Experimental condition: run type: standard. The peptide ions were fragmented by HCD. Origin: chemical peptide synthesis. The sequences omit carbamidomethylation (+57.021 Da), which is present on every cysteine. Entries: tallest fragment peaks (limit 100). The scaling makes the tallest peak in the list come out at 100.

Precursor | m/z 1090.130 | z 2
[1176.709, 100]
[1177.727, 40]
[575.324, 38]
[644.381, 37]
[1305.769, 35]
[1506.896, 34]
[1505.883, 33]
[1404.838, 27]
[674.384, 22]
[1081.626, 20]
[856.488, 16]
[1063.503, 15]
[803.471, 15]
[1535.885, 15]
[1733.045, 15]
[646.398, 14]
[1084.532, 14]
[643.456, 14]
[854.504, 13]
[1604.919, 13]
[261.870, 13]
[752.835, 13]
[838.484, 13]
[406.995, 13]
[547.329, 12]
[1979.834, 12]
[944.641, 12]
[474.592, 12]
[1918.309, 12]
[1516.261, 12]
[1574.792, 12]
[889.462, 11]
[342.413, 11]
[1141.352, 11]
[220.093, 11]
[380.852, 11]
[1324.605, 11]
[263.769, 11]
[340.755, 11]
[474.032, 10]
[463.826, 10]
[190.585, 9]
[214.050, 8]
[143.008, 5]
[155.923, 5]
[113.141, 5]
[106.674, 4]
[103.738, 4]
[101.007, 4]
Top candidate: VSFLGAVTVEPPKPIPLTWK
Probability correct: 0.90
Other contenders: n/a
Molecular formula: C106H167N23O26
Calculated mass: 2178.2453 Da
Matched intensity: 54%
Bonds covered: 9 of 19
Residues whose order the peaks leave open: V1-G5, P11-K13, P14-I15, L17-K20
What each peak is:
547.329 → y(4)
575.324 → b(6)
644.381 → y(5)
646.398 → a(7)
674.384 → b(7)
838.484 → y(15)++
854.504 → y(7)
856.488 → b(9)-H2O
1081.626 → parent-NH3++
1176.709 → y(10)
1305.769 → y(11)
1404.838 → y(12)
1505.883 → y(13)
1506.896 → y(13) M+1
1535.885 → b(15)
1604.919 → y(14)